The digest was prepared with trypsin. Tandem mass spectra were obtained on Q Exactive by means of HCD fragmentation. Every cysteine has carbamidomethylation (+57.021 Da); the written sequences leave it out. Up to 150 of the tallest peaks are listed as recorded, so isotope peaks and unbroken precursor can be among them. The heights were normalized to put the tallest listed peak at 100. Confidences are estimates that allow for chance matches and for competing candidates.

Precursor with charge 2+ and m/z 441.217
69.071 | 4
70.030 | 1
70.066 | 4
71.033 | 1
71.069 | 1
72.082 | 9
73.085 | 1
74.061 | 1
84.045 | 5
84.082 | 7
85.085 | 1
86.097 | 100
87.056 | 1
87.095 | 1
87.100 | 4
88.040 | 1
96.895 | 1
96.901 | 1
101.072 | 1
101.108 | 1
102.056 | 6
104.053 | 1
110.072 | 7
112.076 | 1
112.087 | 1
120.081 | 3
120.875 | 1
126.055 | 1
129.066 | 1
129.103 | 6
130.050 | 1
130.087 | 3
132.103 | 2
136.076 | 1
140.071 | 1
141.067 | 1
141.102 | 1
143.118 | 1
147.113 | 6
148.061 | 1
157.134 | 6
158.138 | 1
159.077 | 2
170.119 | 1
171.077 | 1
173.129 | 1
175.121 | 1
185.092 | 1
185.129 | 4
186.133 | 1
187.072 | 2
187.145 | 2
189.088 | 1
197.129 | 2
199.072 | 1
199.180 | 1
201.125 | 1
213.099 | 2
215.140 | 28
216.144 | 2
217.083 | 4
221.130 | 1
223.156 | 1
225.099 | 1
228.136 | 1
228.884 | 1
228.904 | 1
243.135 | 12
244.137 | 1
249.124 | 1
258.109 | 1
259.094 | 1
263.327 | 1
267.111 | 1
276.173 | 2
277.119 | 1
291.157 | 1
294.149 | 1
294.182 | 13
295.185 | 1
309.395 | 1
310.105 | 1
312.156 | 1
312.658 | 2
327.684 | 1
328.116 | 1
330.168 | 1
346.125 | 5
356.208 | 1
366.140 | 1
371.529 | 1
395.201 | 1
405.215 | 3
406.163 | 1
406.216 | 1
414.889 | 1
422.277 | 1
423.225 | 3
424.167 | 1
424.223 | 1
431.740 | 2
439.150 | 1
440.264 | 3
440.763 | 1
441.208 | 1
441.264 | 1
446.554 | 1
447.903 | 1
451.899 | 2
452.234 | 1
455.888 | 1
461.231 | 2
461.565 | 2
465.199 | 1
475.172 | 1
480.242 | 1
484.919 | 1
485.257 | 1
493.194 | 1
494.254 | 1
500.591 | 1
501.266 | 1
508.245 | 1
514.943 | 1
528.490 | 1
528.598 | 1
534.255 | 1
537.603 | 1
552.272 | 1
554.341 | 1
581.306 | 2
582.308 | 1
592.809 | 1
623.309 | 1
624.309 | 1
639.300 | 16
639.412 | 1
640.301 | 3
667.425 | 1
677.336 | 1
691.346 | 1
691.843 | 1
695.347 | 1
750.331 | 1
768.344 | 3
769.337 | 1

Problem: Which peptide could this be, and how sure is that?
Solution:
1. IESEEFK | 0.99

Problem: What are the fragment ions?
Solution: L/I immonium = 86.097, a2 = 215.140, y5 = 639.300, y2 = 294.182, b2 = 243.135, K-NH3 immonium = 84.082, y1-H2O = 129.103, y1 = 147.113, E immonium = 102.056, E-H2O immonium = 84.045, int. ESE = 346.125, int. ES = 217.083, L/I immonium+i = 87.100, y3 = 423.225, y6 = 768.344, F immonium = 120.081, y5+i = 640.301, y1-NH3 = 130.087, y3-H2O = 405.215, y2-H2O = 276.173, a2+i = 216.144, int. ESE-H2O = 328.116, int. ES-H2O = 199.072, int. EE = 259.094, y2+i = 295.185, y6-H2O = 750.331, int. ESEE = 475.172, int. SEEF = 493.194, y4 = 552.272, b2+i = 244.137, int. ES-CO = 189.088, b3-H2O = 312.156, int. EF = 277.119, y3-H2O+i = 406.216, K immonium = 101.108, int. EEF = 406.163, b3 = 330.168, K-NH3 immonium+i = 85.085, int. EF-CO = 249.124, y4-H2O = 534.255

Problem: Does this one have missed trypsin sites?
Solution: Missed sites: 0.

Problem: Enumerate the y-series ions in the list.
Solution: y1, y2, y3, y4, y5 and y6.

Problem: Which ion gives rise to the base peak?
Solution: The signal at m/z 86.097 corresponds to L/I immonium, namely the immonium ion of leucine or isoleucine.

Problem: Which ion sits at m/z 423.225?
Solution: The ion y3 gives the peak at m/z 423.225; it corresponds to the last 3 residues (EFK), charge 1+.